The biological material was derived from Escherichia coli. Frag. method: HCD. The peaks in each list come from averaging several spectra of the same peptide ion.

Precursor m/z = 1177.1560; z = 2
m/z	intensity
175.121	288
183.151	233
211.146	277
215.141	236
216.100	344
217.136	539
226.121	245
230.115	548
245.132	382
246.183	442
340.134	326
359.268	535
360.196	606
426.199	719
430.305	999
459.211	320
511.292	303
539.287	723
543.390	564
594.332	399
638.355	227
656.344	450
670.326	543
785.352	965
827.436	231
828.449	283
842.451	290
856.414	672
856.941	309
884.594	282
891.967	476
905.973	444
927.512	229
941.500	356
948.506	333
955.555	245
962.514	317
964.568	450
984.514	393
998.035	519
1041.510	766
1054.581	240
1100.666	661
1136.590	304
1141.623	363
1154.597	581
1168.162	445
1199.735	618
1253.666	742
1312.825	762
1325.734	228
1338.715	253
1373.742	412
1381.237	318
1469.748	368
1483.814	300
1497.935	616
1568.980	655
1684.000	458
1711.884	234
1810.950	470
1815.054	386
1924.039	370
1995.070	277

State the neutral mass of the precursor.
In daltons, 2352.297, from (m/z − 1.00728) × 2.

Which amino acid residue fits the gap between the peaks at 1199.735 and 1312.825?
Here the gap is 113.090, a match for leucine or isoleucine (L/I) with its residue mass of 113.084.

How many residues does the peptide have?
It has 22 residues.

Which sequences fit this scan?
{"Q[-17.0265]AKDIMDAGKLVTDELVIALVK": 0.99}

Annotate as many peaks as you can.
{"internal-IM-CO": 217.136, "internal-IM": 245.132, "y2": 246.183, "y3": 359.268, "b4": 426.199, "y4": 430.305, "internal-TDEL": 459.211, "a5": 511.292, "b5": 539.287, "y5": 543.390, "b6": 670.326, "b7": 785.352, "y8": 884.594, "b17++": 905.973, "y18-H2O++": 955.555, "b18++": 962.514, "y18++": 964.568, "b19++": 998.035, "b10": 1041.510, "b20++": 1054.581, "y10": 1100.666, "b11-H2O": 1136.590, "b11": 1154.597, "precursor-H2O++": 1168.162, "y11": 1199.735, "b12": 1253.666, "y12": 1312.825, "b14": 1469.748, "y14": 1497.935, "y15": 1568.980, "y16": 1684.000, "b16": 1711.884, "b17": 1810.950, "y17": 1815.054, "b18": 1924.039, "b19": 1995.070}

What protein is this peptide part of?
Adenylate kinase (adk, P69441), residues 48 to 69.

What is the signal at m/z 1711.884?
The ion observed at m/z 1711.884 is b16. It represents the first 16 residues (QAKDIMDAGKLVTDEL), charge 1+.

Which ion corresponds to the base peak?
The peak at m/z 430.305 is y4: the last 4 residues (ALVK), charge 1+.